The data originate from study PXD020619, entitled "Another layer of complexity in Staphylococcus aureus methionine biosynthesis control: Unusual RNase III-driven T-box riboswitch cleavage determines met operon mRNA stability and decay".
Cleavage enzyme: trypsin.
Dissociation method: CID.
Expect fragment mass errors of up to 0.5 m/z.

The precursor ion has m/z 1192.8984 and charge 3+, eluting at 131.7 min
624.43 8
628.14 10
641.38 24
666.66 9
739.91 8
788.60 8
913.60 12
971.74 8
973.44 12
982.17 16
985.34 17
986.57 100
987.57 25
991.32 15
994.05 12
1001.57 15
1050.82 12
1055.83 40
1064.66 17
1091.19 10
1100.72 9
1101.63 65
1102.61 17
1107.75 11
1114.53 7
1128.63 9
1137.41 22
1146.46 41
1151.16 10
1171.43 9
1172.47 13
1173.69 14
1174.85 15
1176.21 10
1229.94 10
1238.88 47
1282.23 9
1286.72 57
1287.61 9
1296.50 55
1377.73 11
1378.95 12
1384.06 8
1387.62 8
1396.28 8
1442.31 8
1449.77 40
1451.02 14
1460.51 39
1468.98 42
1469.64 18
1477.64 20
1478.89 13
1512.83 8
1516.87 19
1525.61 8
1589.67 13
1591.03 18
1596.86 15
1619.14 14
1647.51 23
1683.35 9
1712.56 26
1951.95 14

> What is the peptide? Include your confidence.
1. NVADQIGATTHVGNVLSSDTFYNADPTFNDAWK(+8) (prob. 0.99)

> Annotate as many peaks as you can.
788.60 = y6+, 986.57 = y8+, 1101.63 = y9+, 1286.72 = y11+, 1449.77 = y12+, 1596.86 = y13+, 994.05 = y17++, 1050.82 = y18++, 1589.67 = y29++, 971.74 = b10+, 1591.03 = b16+, 991.32 = b20++, 1064.66 = b21++, 1146.46 = b22++, 1238.88 = b24++, 1296.50 = b25++, 1619.14 = b31++, 1091.19 = y19-H2O++, 982.17 = b20-H2O++, 1055.83 = b21-H2O++, 641.38 = y5+ or b6+, 1468.98 = y27++ or b28++, 1525.61 = y28++ or b29++, 987.57 = y8+ 13C, 1102.61 = y9+ 13C, 1287.61 = y11+ 13C

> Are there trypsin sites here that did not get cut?
No missed cleavages.

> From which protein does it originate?
Purine nucleoside phosphorylase DeoD-type (deoD, A0A0H3K9T7), residues 142 to 174.

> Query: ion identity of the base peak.
That peak, m/z 986.57, is y8+: the last 8 residues (PTFNDAWK), charge 1+.